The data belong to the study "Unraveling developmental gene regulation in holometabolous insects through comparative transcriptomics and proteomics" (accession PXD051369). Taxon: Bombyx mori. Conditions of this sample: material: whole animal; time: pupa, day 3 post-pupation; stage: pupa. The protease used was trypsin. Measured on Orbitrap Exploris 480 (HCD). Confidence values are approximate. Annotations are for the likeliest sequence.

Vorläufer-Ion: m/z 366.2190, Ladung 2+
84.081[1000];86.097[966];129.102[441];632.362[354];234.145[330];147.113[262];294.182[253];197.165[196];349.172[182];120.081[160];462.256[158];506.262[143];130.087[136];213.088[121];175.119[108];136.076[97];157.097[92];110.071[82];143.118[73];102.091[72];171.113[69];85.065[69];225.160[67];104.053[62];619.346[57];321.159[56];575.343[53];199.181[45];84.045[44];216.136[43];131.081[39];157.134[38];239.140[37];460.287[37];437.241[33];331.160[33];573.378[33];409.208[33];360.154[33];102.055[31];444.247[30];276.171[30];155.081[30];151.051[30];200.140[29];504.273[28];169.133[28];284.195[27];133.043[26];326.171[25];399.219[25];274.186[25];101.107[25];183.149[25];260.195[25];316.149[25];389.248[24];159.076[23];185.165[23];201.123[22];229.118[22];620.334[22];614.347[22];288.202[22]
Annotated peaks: 147.113 y1; 234.145 y2; 349.172 y3; 462.256 y4; 575.343 y5; 632.362 y6; 157.097 b2; 130.087 y1-17; 216.136 y2-18; 331.160 y3-18; 444.247 y4-18; 614.347 y6-18; 129.102 a2; 143.118 internal GI-28; 171.113 internal GI; 201.123 internal ID-28; 229.118 internal ID; 284.195 internal GII; 316.149 internal IDS; 84.081 immonium K-17; 86.097 immonium L/I; 101.107 immonium K
Best candidate: VGIIDSK (prob. 99%)
Modifications: none; Intensity explained: 65%; Bond coverage: 6 of 6; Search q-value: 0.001; Order not shown by the fragments: none